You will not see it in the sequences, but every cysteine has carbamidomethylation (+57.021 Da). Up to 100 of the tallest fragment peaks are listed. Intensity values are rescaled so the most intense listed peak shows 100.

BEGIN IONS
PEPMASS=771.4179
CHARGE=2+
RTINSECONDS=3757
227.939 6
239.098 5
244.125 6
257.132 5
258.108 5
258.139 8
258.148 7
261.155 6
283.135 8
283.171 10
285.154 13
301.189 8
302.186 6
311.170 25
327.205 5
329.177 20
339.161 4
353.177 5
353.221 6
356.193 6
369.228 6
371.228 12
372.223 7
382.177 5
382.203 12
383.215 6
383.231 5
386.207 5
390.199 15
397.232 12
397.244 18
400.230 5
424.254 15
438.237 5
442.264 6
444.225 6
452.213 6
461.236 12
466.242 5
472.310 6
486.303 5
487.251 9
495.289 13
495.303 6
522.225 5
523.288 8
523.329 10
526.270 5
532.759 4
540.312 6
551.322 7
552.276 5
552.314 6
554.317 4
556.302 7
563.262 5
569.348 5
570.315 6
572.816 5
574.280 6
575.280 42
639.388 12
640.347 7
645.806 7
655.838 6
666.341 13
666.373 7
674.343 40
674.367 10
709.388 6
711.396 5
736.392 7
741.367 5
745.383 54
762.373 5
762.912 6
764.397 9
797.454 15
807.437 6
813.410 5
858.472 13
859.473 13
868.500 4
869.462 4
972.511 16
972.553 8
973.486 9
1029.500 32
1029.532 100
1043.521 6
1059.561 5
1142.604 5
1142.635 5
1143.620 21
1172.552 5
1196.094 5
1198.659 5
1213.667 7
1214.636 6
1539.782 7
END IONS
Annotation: 261.16: y2+, 390.20: y3+, 461.24: y4+, 575.28: y5+, 674.34: y6+, 745.38: y7+, 858.47: y8+, 972.51: y9+, 1029.53: y10+, 1142.60: y11+, 1213.67: y12+, 329.18: b4+, 570.32: b7+, 797.45: b9+, 868.50: b10+, 244.13: y2-NH3+, 311.17: b4-H2O+, 382.20: b5-H2O+, 495.29: b6-H2O+, 552.31: b7-H2O+, 301.19: a4+, 762.91: p-NH3++, 285.15: int LGN, 356.19: int ALGN, 371.23: int SVAL, 859.47: y8+ iso1
Possible identities: {"AASVALGNLAVNAENK": "99%"}
Molecular formula: C65H112N20O23 | Monoisotopic mass: 1540.8209 Da | Matched intensity: 47% | Bonds covered: 11 of 15 | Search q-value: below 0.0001 | Protein match: Vacuolar protein 8 (vac8, O43028) | Protein positions: 104-119 | Taxon: Schizosaccharomyces pombe | Neutral mass: 1540.821 Da

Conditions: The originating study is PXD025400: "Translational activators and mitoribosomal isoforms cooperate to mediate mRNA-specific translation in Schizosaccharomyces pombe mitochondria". The sample was taken from Schizosaccharomyces pombe 927. Recorded for this sample: material: mitochondria; extract: anti-cMyc immunoprecipitate. Digestion was done with trypsin. Analysis was carried out on timsTOF Pro.